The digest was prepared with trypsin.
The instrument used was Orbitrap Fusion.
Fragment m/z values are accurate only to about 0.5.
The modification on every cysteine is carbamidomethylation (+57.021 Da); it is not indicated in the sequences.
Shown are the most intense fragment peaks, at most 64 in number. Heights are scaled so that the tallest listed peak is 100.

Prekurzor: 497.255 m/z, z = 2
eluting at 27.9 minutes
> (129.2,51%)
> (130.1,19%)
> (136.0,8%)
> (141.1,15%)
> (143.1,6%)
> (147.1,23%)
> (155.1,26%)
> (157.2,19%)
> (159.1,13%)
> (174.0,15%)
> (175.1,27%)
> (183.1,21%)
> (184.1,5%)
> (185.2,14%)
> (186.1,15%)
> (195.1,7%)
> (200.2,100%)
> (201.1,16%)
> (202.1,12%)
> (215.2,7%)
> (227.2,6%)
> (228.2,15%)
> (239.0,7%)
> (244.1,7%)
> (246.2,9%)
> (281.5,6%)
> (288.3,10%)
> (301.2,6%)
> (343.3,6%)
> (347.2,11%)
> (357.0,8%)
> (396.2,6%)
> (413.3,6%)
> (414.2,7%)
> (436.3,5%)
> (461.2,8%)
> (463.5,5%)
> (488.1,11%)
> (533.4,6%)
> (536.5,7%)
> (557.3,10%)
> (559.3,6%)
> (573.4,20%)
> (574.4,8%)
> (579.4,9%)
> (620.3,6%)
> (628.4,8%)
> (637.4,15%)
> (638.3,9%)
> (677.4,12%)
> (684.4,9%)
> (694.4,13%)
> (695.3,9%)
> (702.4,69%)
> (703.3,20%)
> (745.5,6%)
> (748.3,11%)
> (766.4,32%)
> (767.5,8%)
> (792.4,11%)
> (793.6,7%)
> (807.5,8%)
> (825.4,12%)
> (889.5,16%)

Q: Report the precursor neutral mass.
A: 992.495 Da, found by subtracting 1.00728 from the m/z and multiplying the difference by 2.

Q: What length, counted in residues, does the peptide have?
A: It contains 8 residues.

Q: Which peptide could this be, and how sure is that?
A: NIETTM(+15.99)LR
Probability: 99%

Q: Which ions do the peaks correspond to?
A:
mz,ion
157.2,y1-H2O
175.1,y1
200.2,a2
228.2,b2
288.3,y2
357.0,b3
536.5,y4
559.3,b5
620.3,y5-NH3
637.4,y5
748.3,y6-H2O
766.4,y6
767.5,y6 isotope